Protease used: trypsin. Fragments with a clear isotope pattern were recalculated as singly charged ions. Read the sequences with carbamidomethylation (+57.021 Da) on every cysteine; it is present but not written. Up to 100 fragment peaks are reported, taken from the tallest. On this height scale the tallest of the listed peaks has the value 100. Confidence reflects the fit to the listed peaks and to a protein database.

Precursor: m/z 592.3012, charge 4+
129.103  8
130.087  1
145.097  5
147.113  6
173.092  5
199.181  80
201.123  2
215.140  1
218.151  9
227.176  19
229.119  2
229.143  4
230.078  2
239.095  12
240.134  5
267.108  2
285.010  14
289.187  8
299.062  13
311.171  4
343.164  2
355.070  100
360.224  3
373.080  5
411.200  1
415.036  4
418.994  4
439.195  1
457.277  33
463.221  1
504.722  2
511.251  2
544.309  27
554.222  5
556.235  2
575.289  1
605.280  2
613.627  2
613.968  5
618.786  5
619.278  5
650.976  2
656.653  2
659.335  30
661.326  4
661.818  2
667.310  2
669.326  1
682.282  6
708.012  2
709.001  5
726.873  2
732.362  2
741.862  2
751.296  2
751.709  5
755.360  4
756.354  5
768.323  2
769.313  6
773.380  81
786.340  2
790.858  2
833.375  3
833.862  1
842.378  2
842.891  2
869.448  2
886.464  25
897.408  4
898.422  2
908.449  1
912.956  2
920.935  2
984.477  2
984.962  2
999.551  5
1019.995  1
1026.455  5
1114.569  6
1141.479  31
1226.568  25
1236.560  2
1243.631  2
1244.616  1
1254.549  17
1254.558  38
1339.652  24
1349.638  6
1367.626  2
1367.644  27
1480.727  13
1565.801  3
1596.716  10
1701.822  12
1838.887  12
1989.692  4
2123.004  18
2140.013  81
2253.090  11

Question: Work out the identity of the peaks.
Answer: {"y8": 773.38, "y20": 2140.01, "a2": 199.18, "y5": 457.28, "y7": 659.34, "b12": 1367.64, "y6": 544.31, "y9": 886.46, "a12": 1339.65, "b2": 227.18, "y20-NH3": 2123.00, "b13": 1480.73, "y16": 1701.82, "y17": 1838.89, "y21": 2253.09, "y2": 218.15, "y3": 289.19, "y1-H2O": 129.10, "y11": 1114.57, "y1": 147.11, "b12-H2O": 1349.64, "internal PAA": 240.13, "y8-NH3": 756.35, "internal TA": 173.09, "y21+++": 751.71, "y3++": 145.10, "y10": 999.55, "internal PAAA": 311.17, "y8-H2O": 755.36, "y5++": 229.14, "y4": 360.22, "internal ND": 230.08, "y18++": 984.48, "y18+++": 656.65, "b13-NH3++": 732.36, "internal IND": 343.16, "y2-NH3": 201.12, "internal EH": 267.11, "internal DL": 229.12, "y12": 1243.63, "y17+++": 613.63, "internal IT": 215.14, "y19++": 1020.00, "b8": 908.45, "internal TAEH": 439.20, "y1-NH3": 130.09}

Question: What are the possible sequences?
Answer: LITAEHDQSKEDLINDSPAAAK (near certain)

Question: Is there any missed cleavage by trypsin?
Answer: Yes, 1: after K10.